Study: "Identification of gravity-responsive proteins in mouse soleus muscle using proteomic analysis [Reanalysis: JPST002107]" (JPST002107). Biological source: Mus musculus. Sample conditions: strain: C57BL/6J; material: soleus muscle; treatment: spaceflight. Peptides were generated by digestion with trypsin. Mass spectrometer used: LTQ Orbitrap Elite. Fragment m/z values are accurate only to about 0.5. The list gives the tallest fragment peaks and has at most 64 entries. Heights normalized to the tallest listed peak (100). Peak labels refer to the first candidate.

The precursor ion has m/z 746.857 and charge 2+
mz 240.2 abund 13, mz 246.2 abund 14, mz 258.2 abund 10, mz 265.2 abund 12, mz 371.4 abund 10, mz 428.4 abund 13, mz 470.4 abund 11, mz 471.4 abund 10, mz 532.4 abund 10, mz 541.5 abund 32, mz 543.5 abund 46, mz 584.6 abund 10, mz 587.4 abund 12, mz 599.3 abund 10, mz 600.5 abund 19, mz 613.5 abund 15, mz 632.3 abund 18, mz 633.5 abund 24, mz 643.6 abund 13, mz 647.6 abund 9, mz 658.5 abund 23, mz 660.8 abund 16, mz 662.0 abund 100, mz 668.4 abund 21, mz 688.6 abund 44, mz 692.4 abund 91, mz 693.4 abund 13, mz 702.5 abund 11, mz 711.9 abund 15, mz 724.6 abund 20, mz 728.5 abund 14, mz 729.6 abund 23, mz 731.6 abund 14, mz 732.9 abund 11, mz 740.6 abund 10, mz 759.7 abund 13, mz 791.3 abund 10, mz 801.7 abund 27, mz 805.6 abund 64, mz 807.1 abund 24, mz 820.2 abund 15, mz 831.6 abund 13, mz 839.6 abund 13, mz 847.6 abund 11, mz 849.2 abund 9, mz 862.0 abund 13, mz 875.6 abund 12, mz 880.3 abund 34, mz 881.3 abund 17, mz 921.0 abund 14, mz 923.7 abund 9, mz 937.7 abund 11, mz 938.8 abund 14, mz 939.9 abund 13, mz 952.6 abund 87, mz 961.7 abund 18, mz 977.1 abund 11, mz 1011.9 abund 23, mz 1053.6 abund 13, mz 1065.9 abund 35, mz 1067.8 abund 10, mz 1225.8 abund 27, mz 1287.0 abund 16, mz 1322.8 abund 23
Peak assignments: 428.4: b3, 532.4: y4, 541.5: b4, 613.5: y9++, 662.0: y10++, 688.6: b5, 692.4: y5, 693.4: y5 iso1, 801.7: b6, 805.6: y6, 952.6: y7, 961.7: b7, 1065.9: y8, 1225.8: y9, 1322.8: y10
Peptide: [Carbamidomethyl]-LPC[Carbamidomethyl]IFIC[Carbamidomethyl]ENNR
Confidence in the match: fairly confident
Competing matches: none close
Modifications: carbamidomethylation on the N-terminus, carbamidomethylation on C3 and carbamidomethylation on C7 | Formula: C63H101N19O19S2 | Monoisotopic mass: 1491.6963 Da | Explained intensity: 45% | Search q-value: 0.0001 | Source protein: Pyruvate dehydrogenase E1 component subunit alpha, somatic form, mitochondrial (Pdha1, P35486) | Location: 216-226